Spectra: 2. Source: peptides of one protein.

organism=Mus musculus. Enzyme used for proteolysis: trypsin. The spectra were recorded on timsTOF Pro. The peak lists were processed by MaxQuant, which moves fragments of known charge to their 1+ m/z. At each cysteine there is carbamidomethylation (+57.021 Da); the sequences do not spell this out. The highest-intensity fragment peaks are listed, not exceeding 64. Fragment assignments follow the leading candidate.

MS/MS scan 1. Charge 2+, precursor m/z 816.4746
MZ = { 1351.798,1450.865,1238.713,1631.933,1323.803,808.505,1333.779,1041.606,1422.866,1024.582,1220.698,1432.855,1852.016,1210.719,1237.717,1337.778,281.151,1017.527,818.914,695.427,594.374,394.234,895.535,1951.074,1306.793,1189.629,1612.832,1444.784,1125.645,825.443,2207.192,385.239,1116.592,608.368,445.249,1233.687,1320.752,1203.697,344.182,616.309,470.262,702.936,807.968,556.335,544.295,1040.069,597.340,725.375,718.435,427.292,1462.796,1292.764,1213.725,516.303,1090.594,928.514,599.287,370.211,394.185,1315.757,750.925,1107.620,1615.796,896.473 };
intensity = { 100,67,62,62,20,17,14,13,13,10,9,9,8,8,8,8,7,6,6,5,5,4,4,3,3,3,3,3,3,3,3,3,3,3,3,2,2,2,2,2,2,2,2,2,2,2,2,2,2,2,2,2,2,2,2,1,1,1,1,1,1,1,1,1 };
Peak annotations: b11 1351.80 | b12 1450.87 | b10 1238.71 | p 1631.93 | a11 1323.80 | b7 808.51 | b11-H2O 1333.78 | a12 1422.87 | b9 1024.58 | b10-H2O 1220.70 | b12-H2O 1432.86 | a10 1210.72 | y2 281.15 | b6 695.43 | b5 594.37 | y3 394.23 | b8 895.54 | y4 608.37 | int. EK(hib) 344.18 | p-NH3++ 807.97 | int. EK(hib)IV 556.34 | int. LSEK(hib) 544.30 | int. K(hib)IV 427.29 | y12-H2O++ 750.93
Sequences that fit:
- LNRPLTLSEK(hib)IVY - fairly high, 90%

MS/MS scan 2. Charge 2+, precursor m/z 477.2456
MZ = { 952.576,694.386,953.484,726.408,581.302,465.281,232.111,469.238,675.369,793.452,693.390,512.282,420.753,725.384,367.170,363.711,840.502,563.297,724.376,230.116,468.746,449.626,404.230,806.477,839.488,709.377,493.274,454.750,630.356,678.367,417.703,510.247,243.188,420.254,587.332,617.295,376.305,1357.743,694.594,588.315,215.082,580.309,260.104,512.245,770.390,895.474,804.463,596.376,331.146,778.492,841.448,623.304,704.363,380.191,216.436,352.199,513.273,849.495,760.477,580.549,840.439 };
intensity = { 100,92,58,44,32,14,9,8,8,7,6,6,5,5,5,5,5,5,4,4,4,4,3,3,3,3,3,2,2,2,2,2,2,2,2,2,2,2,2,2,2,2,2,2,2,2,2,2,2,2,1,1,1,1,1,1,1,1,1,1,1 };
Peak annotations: y5 694.39 | p 953.48 | y4 581.30 | int. IK(hib)H 465.28 | a2 232.11 | y6 793.45 | y3 367.17 | b5 724.38 | y2 230.12 | b2 260.10
Sequences that fit:
- CVIK(hib)HPN - fairly high, 90%

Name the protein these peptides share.
Aconitate hydratase, mitochondrial (Aco2, Q99KI0).

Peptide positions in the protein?
LNRPLTLSEKIVY (59-71), CVIKHPN (740-746).

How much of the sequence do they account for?
3% (20 of 780 residues).